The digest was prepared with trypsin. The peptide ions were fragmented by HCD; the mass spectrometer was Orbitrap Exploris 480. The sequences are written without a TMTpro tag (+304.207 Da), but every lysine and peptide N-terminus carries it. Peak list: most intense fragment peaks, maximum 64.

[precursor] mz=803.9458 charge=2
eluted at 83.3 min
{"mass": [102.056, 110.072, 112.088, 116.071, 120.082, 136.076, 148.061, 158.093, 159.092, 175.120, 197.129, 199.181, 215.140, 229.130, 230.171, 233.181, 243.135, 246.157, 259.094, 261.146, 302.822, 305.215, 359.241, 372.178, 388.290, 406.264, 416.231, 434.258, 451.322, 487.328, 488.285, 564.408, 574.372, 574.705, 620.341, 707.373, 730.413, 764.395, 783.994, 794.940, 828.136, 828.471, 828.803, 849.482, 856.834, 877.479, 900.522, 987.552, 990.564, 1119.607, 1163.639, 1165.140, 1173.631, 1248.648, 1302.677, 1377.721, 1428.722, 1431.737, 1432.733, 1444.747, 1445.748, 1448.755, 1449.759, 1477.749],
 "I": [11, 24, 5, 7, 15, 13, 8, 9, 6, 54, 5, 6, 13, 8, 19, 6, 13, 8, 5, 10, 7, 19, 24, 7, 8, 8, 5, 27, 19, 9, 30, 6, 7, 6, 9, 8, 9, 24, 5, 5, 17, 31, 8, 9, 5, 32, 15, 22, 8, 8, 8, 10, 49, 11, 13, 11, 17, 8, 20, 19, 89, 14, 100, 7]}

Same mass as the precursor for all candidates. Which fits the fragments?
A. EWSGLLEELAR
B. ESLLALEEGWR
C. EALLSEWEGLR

A. Count of matched b and y ions: 16 for A, 3 for B and 3 for C.

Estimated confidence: confident, 99%
Peak assignments: {"175.120": "y1", "246.157": "y2", "359.241": "y3", "488.285": "y4", "730.413": "y6", "900.522": "y8", "987.552": "y9", "1173.631": "y10", "434.258": "b1", "620.341": "b2", "707.373": "b3", "764.395": "b4", "877.479": "b5", "990.564": "b6", "1119.607": "b7", "1248.648": "b8", "158.093": "y1-NH3", "229.130": "y2-NH3", "406.264": "a1", "849.482": "a5", "794.940": "p-H2O^2+", "372.178": "int LEE", "102.056": "Imm-E", "112.088": "Imm-R-NH3", "159.092": "Imm-W", "305.215": "cleaved tag"}